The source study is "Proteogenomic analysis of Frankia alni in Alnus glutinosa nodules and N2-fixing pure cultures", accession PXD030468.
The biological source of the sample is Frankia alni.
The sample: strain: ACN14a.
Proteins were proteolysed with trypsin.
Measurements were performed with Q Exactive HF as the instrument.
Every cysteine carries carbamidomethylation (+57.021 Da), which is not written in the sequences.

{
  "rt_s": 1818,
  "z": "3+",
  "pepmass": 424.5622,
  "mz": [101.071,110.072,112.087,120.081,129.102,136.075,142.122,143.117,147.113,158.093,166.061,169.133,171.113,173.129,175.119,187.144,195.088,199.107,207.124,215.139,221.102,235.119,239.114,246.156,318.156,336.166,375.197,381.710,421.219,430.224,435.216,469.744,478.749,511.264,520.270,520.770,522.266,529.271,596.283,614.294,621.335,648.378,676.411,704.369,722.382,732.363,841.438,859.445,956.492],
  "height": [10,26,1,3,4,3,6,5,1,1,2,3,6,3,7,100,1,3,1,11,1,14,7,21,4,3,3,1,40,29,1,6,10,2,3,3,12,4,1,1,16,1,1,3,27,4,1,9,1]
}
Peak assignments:
ion	m/z
y1 +R	175.12
y2 +A	246.16
y3 +E	375.20
y4 +F	522.27
y5 +V	621.34
y6 +T	722.38
y7 +H	859.45
y7++	430.22
y8 +P	956.49
y8++	478.75
y9++ +T	529.27
b2 +TI	215.14
y1-NH3	158.09
y6-H2O	704.37
y7-H2O	841.44
y7-H2O++	421.22
y8-H2O++	469.74
y9-H2O++	520.27
a2	187.14
internal-TP-CO	171.11
internal-TP	199.11
internal-PH-CO	207.12
internal-HT-H2O	221.10
internal-PH	235.12
internal-HT	239.11
internal-TPH-H2O	318.16
internal-TPH	336.17
immonium H	110.07
immonium R-NH3	112.09
immonium F	120.08
y9-H2O++ iso1	520.77
Matches:
  TITPHTVFEAR (99%)
PTMs: none | Calculated mass: 1270.6670 Da | Precursor mass error: -1.7 ppm | Share of listed intensity explained: 88% | Bonds covered: 9 of 10 | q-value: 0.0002